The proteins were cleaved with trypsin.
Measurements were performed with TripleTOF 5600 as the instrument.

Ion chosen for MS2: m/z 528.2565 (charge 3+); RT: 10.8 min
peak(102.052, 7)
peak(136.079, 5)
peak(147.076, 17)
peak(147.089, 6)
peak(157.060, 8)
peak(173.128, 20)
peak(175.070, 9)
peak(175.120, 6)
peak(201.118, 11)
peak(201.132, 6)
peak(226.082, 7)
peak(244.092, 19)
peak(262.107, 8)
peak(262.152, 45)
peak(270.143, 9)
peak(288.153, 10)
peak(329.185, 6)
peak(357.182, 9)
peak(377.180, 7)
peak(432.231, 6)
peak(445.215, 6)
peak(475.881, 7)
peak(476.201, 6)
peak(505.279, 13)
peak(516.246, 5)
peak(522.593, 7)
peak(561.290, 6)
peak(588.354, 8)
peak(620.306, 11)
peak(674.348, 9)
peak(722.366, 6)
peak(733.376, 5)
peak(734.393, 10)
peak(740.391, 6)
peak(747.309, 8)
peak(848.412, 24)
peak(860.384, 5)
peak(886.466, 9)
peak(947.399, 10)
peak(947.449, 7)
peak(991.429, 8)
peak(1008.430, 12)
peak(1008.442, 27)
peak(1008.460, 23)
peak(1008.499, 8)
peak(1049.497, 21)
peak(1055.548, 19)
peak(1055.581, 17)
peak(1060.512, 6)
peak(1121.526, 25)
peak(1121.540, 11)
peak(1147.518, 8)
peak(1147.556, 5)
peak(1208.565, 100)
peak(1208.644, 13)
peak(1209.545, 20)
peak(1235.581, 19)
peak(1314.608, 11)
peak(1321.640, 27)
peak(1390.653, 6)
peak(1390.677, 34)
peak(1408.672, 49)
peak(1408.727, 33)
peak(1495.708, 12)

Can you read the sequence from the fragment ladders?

With a charge of 3+, the precursor at m/z 528.2565 amounts to 1581.748 Da as a neutral molecule.

y ions: C-terminus first, starting mass water plus a proton (19.018):
y1 175.120: +156.102 = R
y2 262.152: +87.032 = S
y3 377.180: +115.028 = D
y4 505.279: +128.099 = K
y5 620.306: +115.027 = D
y6 733.376: +113.070 = L/I
y7 848.412: +115.036 = D
y8 1008.442: +160.030 = C(+57.02)
y9 1121.526: +113.084 = L/I
y10 1208.565: +87.039 = S
y11 1321.640: +113.075 = L/I
y12 1408.672: +87.032 = S
y13 1495.708: +87.036 = S
From the last y ion to the intact peptide (MH+): 87.05 = S

b-ion ladder, read starting at the N-terminus, from a single proton (1.007):
b2 175.070: +174.063 = a gap consistent with S + S
b3 262.107: +87.037 = S

Peptide match SSSISIC[Carbamidomethyl]DLDKDSR; calc. mass 1581.730 Da. Note that the steps do not separate L from I.

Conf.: 0.99
Peak labels:
mz,ion
147.076,a2
157.060,b2-H2O
175.070,b2
175.120,y1
244.092,b3-H2O
262.107,b3
262.152,y2
357.182,b4-H2O
377.180,y3
505.279,y4
620.306,y5
733.376,y6
848.412,y7
991.429,y8-NH3
1008.442,y8
1121.526,y9
1208.565,y10
1321.640,y11
1390.653,y12-H2O
1408.672,y12
1495.708,y13